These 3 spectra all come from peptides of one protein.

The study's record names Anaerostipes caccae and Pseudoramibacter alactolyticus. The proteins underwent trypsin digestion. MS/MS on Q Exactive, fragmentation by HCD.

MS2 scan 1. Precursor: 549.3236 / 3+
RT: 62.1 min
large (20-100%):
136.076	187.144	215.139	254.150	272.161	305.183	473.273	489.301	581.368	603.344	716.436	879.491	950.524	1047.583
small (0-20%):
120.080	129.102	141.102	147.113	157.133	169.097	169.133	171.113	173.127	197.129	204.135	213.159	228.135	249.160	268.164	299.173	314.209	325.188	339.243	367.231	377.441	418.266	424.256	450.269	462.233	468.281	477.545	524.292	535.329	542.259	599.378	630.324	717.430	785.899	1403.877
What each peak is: y1 +K (147.113); y2 +G (204.135); y3 +T (305.183); y4 +L (418.266); y5 +A (489.301); y6 +N (603.344); y7 +L (716.436); y8 +Y (879.491); y9 +A (950.524); y10 +P (1047.583); y10^2+ (524.292); b2 +TL (215.139); b3 +V (314.209); b6 +ATL (599.378); y1-H2O (129.102); b2-H2O (197.129); b4-H2O (367.231); b5-H2O (468.281); b6-H2O (581.368); a2 (187.144); internal PA-CO (141.102); internal PA (169.097); internal VA (171.113); internal LV (213.159); internal LN (228.135); internal VAT-H2O (254.150); internal VAT (272.161); internal LNA (299.173); internal AYLN (462.233); internal PAYLNA (630.324); Imm-Y (136.076)
Match: TLVATLPAYLNALTGK, probability 99%

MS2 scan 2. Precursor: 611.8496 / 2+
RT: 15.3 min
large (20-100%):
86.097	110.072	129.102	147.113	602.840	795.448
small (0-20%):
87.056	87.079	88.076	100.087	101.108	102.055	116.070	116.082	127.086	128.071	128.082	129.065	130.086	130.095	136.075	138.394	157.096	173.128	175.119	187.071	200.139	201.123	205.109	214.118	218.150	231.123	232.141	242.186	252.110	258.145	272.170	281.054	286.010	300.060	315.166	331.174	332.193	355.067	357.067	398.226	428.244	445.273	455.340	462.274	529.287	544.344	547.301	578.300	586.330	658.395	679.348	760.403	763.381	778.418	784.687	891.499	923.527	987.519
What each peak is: y1 +K (147.113); y2 +A (218.150); y3 +N (332.193); y4 +L (445.273); y5 +V (544.344); y6 +N (658.395); y7 +H (795.448); y7^2+ (398.226); y8 +K (923.527); y8^2+ (462.274); b2 +EG (187.071); b4 +IK (428.244); b6 +HN (679.348); b7 +V (778.418); b8 +L (891.499); y1-H2O (129.102); y1-NH3 (130.086); y2-H2O (200.139); y2-NH3 (201.123); y3-NH3 (315.166); b5-H2O (547.301); b6-H2O^2+ (331.174); b7-H2O (760.403); a1 (102.055); precursor-H2O^2+ (602.840); internal NV (214.118); internal IK (242.186); internal HN (252.110); Imm-L/I (86.097); Imm-N (87.056); Imm-K (101.108); Imm-H (110.072)
Match: EGIKHNVLNAK, probability 99%

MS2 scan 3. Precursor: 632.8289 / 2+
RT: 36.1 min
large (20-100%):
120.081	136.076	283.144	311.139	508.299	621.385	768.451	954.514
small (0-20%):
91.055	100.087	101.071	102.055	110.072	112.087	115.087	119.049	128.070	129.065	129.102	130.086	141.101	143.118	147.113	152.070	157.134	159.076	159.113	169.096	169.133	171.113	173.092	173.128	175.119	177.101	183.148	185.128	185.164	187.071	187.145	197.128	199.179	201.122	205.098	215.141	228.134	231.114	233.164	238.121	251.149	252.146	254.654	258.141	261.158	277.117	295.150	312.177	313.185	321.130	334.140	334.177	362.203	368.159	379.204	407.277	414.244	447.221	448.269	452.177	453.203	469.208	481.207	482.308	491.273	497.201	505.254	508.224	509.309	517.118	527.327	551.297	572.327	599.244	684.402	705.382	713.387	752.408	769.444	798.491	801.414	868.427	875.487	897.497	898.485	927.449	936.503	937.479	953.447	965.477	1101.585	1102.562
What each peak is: y1 +R (175.119); y2 +H (312.177); y4 +PV (508.299); y5 +L (621.385); y6 +F (768.451); y7 +E (897.497); y8 +G (954.514); y9 +F (1101.585); y9^2+ (551.297); b2 +YF (311.139); b3 +G (368.159); b4 +E (497.201); y2-NH3 (295.150); y4-NH3 (491.273); y8-H2O (936.503); a2 (283.144); a4 (469.208); internal GE-CO (159.076); internal PV-CO (169.133); internal FG-CO (177.101); internal GE (187.071); internal PV (197.128); internal FG (205.098); internal FL-CO (233.164); internal FL (261.158); internal EF (277.117); internal FGE (334.140); internal GEFL (447.221); internal FGEF (481.207); Imm-E (102.055); Imm-H (110.072); Imm-R-NH3 (112.087); Imm-F (120.081); Imm-Y (136.076)
Match: YFGEFLPVHR, probability 99%

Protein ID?
Protein translocase subunit SecA (secA, E6MGH3, Pseudoramibacter alactolyticus).

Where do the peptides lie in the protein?
TLVATLPAYLNALTGK (106-121), EGIKHNVLNAK (450-460), YFGEFLPVHR (658-667).

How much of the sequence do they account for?
37 out of 833 residues (4%).